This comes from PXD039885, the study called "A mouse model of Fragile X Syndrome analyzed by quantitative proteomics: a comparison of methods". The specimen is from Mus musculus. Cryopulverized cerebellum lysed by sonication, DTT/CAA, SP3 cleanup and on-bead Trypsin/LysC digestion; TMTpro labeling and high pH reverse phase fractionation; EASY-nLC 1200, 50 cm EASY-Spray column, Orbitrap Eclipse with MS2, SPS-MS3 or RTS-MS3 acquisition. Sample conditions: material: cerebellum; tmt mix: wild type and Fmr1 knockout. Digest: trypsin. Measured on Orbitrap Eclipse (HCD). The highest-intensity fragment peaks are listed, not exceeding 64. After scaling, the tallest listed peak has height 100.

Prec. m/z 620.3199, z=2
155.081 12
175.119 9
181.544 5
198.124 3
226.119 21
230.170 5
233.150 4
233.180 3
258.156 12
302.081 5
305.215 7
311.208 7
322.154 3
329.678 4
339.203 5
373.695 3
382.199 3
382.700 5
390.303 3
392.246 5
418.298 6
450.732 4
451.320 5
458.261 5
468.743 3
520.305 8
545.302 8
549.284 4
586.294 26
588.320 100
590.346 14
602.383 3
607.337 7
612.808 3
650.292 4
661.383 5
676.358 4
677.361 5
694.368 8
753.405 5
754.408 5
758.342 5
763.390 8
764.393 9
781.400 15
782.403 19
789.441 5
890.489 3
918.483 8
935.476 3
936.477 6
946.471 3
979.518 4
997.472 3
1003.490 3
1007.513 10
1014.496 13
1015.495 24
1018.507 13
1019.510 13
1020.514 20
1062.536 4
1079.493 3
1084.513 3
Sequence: [+304.2071]-LGDAQEM[+15.9949]R
Match probability: 90%
Modifications: a TMTpro tag on the N-terminus and oxidation on M7
Calculated mass: 1238.6250 Da
Intensity explained: 38%
Bond coverage: 6 of 7
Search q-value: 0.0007
Observed mass: 1238.625 Da
Order not shown by the fragments: G2-D3
Annotation: 588.320 = prec-CH4SO(2+); 586.294 = y5-CH4SO; 590.346 = b3; 258.156 = y2-CH4SO; 175.119 = y1; 918.483 = b6; 305.215 = cleaved tag; 418.298 = b1; 758.342 = y7-CH4SO; 661.383 = b4; 789.441 = b5; 650.292 = y5; 322.154 = y2; 890.489 = a6; 390.303 = a1